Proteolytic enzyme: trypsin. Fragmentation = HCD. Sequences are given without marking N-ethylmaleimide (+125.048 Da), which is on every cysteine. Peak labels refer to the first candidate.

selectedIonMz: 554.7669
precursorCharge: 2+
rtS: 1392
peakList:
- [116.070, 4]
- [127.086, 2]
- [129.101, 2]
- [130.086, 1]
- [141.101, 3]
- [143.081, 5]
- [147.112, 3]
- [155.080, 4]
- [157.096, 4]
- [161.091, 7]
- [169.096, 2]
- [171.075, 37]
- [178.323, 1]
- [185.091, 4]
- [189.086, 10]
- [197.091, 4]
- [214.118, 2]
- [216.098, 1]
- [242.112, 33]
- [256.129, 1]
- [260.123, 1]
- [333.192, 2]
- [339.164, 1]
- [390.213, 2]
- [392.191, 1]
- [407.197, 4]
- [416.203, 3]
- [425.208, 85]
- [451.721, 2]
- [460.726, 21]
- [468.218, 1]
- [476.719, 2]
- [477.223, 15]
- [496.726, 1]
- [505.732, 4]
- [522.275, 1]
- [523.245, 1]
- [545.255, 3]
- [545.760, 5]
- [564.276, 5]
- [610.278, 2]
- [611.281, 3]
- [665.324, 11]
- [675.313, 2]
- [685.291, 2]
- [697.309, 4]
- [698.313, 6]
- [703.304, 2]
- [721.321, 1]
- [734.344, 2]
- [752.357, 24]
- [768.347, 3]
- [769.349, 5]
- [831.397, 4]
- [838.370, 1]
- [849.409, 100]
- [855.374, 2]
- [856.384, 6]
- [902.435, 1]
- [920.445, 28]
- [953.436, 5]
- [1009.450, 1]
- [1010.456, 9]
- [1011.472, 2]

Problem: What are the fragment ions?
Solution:
y1 +K: 147.112
y2 +W: 333.192
y3 +G: 390.213
y5 +SS: 564.276
y6 +T: 665.324
y7 +S: 752.357
y8 +P: 849.409
y8^2: 425.208
y9 +A: 920.445
y9^2: 460.726
b2 +ST: 189.086
b3 +A: 260.123
b6 +PST: 545.255
y1-18: 129.101
y1-17: 130.086
y7-18: 734.344
y8-18: 831.397
y8-18^2: 416.203
y9-18: 902.435
y9-18^2: 451.721
b2-18: 171.075
b3-18: 242.112
b4-18: 339.164
a2: 161.091
parent-18^2: 545.760
int(AP-28): 141.101
int(PS-28): 157.096
int(AP): 169.096
int(PS): 185.091
int(APS): 256.129

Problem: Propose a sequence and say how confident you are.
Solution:
* STAPSTSSGWK (prob. 0.99)

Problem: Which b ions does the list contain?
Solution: b2, b3 and b6.